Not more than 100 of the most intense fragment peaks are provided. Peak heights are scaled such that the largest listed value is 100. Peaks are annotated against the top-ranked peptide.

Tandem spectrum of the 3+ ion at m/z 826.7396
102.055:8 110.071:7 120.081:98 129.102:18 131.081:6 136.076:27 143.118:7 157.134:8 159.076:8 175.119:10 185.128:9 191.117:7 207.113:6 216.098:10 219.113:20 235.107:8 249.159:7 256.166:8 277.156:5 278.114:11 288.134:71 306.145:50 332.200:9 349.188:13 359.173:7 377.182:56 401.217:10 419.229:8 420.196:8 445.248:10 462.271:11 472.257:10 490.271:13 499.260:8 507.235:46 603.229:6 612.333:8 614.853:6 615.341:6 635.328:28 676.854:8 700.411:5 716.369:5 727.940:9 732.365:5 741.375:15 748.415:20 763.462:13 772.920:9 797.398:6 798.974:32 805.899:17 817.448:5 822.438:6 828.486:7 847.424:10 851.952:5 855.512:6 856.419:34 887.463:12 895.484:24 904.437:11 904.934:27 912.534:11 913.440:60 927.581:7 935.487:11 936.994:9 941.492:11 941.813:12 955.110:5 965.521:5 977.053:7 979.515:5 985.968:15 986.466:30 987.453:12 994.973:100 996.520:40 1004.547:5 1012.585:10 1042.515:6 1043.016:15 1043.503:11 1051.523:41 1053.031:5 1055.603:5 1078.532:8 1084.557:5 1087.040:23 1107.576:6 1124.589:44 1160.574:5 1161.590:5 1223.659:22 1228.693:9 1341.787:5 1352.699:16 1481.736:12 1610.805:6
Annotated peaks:
- 175.119: y(1)+
- 507.235: y(4)+
- 635.328: y(5)+
- 748.415: y(6)+
- 895.484: y(7)+
- 996.520: y(8)+
- 1124.589: y(9)+
- 1223.659: y(10)+
- 612.333: y(10)++
- 1352.699: y(11)+
- 676.854: y(11)++
- 1481.736: y(12)+
- 741.375: y(12)++
- 805.899: y(13)++
- 856.419: y(14)++
- 913.440: y(15)++
- 994.973: y(16)++
- 1051.523: y(17)++
- 1087.040: y(18)++
- 1160.574: y(19)++
- 159.076: b(2)+
- 306.145: b(3)+
- 377.182: b(4)+
- 490.271: b(5)+
- 732.365: y(12)-H2O++
- 847.424: y(14)-H2O++
- 904.437: y(15)-H2O++
- 904.934: y(15)-NH3++
- 985.968: y(16)-H2O++
- 986.466: y(16)-NH3++
- 1042.515: y(17)-H2O++
- 288.134: b(3)-H2O+
- 359.173: b(4)-H2O+
- 472.257: b(5)-H2O+
- 131.081: a(2)+
- 349.188: a(4)+
- 462.271: a(5)+
- 157.134: internal AL-CO
- 185.128: internal AL
- 191.117: internal FA-CO
- 207.113: internal SF-CO
- 216.098: internal NT
- 219.113: internal FA
- 235.107: internal SF
- 249.159: internal LY-CO
- 277.156: internal LY
- 278.114: internal YN
- 332.200: internal FAL
- 419.229: internal SFAL
- 102.055: imm. E
- 120.081: imm. F
- 136.076: imm. Y
Sequence: ASFALYNTEEEVQTFLKSMNR
Chance of being right: 99%
Modifications: none | Monoisotopic mass: 2477.1897 Da | Cleavages seen: 17 of 20 | Source protein: Cysteine desulfurase (Amuc_0193, B2UM88) | Position in protein: 382-402 | Protein's organism: Akkermansia muciniphila | Precursor neutral mass: 2477.197 Da | Order taken from the database: A1-S2, S18-N20

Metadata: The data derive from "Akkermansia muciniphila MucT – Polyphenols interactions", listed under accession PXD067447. Taxon: Akkermansia muciniphila ATCC BAA-835. The proteins underwent trypsin digestion. Acquisition details: instrument Orbitrap Exploris 480, fragmentation HCD.